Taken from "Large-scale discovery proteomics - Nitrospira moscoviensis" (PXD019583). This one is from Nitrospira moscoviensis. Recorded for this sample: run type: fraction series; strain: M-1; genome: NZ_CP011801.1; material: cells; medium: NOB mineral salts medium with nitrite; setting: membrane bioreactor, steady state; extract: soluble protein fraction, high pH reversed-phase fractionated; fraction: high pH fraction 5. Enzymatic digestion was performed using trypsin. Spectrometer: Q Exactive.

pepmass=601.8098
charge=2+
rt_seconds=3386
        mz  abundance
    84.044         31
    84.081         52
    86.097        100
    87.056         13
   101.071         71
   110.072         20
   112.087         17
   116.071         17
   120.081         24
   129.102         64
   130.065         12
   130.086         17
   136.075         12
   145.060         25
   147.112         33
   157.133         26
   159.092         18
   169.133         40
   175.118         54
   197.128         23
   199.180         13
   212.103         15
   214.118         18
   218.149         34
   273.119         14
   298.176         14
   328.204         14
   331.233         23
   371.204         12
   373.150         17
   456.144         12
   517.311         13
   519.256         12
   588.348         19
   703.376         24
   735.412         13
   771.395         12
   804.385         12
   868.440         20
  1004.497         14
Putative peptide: SGQNLDAWLAK
Posterior probability: 99%
Theoretical neutral mass: 1201.6091 Da | Share of listed intensity explained: 58% | Cleavages seen: 8 of 10 | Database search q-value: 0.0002 | From protein: BFN domain-containing protein (NITMOv2_1763, A0A0K2GB60) | Residues: 141-151 | Protein's organism: Nitrospira moscoviensis | Observed mass: 1201.605 Da | Stretches of unproven order: S1-G2, N4-L5
Ion assignments: 86.097 Imm-L/I; 101.071 Imm-Q; 129.102 y1-18; 84.081 Imm-K-17; 218.149 y2; 147.112 y1; 84.044 Imm-Q-17; 145.060 b2; 703.376 y6; 331.233 y3; 588.348 y5; 159.092 Imm-W; 373.150 internal DAW; 130.086 y1-17; 273.119 b3; 87.056 Imm-N; 517.311 y4; 371.204 internal AWL